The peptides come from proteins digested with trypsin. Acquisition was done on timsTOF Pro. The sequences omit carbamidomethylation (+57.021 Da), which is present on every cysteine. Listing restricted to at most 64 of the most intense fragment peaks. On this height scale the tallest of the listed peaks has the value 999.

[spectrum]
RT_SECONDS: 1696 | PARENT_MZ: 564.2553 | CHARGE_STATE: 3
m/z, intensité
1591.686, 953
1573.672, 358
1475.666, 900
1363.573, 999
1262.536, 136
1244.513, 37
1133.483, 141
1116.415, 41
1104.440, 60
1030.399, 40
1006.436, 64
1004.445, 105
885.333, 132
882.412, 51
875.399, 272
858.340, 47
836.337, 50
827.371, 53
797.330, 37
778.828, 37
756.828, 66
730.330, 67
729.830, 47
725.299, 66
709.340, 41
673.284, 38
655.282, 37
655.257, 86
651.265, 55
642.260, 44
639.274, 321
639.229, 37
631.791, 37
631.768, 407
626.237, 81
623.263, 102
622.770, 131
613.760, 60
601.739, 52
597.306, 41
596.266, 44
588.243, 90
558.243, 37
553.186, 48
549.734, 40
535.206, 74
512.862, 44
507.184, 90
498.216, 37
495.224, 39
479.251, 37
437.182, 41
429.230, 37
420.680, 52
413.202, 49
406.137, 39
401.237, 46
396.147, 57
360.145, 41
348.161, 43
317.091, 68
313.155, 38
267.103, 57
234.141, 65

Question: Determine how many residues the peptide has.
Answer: Length: 15 residues.

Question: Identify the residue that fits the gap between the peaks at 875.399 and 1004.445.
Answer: Difference 129.046, in line with glutamate (E) (residue mass 129.043).

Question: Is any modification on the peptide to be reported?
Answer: None to report.

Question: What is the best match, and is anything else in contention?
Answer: {"VDLTEEEHVCSSASK": "very strong, 99%"}

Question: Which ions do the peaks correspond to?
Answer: y2 at 234.141, internal EEH at 396.147, a4 at 401.237, internal CSSA at 406.137, b4 at 429.230, y5 at 479.251, y10-H2O++ at 558.243, y11-H2O++ at 622.770, y11-NH3++ at 623.263, y11++ at 631.768, y6 at 639.274, y12-H2O++ at 673.284, y13-H2O++ at 729.830, y13-H2O++ M+1 at 730.330, y8 at 875.399, y9 at 1004.445, y10 at 1133.483, y11-H2O at 1244.513, y11 at 1262.536, y12 at 1363.573, y14-H2O at 1573.672, y14 at 1591.686

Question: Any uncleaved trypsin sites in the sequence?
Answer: No missed cleavages.

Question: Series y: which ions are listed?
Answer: y2, y5, y6, y8, y9, y10, y11, y12 and y14.